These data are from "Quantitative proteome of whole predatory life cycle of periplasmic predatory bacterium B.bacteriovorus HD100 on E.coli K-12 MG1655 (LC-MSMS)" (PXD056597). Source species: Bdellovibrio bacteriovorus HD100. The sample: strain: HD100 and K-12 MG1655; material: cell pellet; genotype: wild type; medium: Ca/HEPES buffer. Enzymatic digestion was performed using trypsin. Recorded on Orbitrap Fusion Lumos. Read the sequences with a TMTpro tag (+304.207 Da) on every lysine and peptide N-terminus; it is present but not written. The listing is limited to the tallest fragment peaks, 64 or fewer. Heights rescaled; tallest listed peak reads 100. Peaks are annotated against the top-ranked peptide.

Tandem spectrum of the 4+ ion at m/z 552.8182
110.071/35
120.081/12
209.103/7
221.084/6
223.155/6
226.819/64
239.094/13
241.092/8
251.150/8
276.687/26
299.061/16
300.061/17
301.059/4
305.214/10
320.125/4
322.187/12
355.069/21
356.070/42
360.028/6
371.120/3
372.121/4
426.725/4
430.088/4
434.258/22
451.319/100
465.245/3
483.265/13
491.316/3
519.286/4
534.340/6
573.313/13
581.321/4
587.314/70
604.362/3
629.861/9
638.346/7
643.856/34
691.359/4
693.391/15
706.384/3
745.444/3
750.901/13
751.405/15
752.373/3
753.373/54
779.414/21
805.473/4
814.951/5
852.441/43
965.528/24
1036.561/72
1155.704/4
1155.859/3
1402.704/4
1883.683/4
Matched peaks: 451.32 is y1, 276.69 is y2^2, 434.26 is b1, 581.32 is b2, 638.35 is b3, 753.37 is b4, 852.44 is b5, 965.53 is b6, 1036.56 is b7, 587.31 is b8^2, 643.86 is b9^2, 693.39 is b10^2, 750.90 is b11^2, 779.41 is b12^2, 805.47 is y5-H2O, 209.10 is internal AH, 223.16 is internal HL-CO, 251.15 is internal HL, 320.13 is internal FGD, 322.19 is internal IAH, 465.25 is internal HLVD, 110.07 is imm H, 120.08 is imm F, 305.21 is tag ion, 751.41 is b11^2 M+1
Proposed peptide: EFGDVIAHLVDGVTK (very strong)
Modified residues: only the fixed ones; Mass error: -0.5 ppm; Share of listed intensity explained: 68%; Bond coverage: 14 of 14; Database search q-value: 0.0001; Protein: GTP pyrophosphokinase (Bd1570, Q6MMQ6)